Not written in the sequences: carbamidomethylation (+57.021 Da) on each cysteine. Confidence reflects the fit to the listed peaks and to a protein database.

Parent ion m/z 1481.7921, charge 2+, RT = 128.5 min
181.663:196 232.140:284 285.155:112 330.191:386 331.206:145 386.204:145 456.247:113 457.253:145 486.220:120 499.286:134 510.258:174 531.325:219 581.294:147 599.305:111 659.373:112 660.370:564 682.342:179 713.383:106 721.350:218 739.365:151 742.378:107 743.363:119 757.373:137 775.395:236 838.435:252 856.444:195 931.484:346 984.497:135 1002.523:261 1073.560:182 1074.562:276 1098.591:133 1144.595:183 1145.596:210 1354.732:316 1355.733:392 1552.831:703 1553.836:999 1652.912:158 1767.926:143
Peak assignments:
y16 M+1 1553.836
y16 1552.831
y6 660.370
y14 M+1 1355.733
y9 931.484
y14 1354.732
y2 232.140
y10 1002.523
b9-H2O 838.435
y7 775.395
y5 531.325
y12 M+1 1145.596
b9 856.444
y12 1144.595
y11 1073.560
b7-H2O 682.342
b5-H2O 510.258
b8-H2O 739.365
b6-H2O 581.294
y3 331.206
TGVQ internal 386.204
b8 757.373
b10 984.497
QLVD internal 456.247
GVQ internal 285.155
b6 599.305
Call: ELLDGATGVQLVDVPTPLAAAGVDESLVGR, 99%
Modifications: none
Elemental formula: C129H216N34O45
Monoisotopic mass: 2961.5659 Da
Mass error: +1.3 ppm
Bond coverage: 15 of 29
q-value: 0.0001
From protein: Aspartate-semialdehyde dehydrogenase (asd, P9WNX5)
Residues: 275-304

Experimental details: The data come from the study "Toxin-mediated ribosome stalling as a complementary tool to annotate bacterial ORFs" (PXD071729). The sample is from Mycobacterium tuberculosis H37Rv. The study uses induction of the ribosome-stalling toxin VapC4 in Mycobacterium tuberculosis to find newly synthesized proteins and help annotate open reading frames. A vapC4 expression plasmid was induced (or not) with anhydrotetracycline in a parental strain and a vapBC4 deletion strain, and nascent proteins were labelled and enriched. Enzymatic digestion was performed using trypsin. The peptides were measured on Orbitrap Eclipse.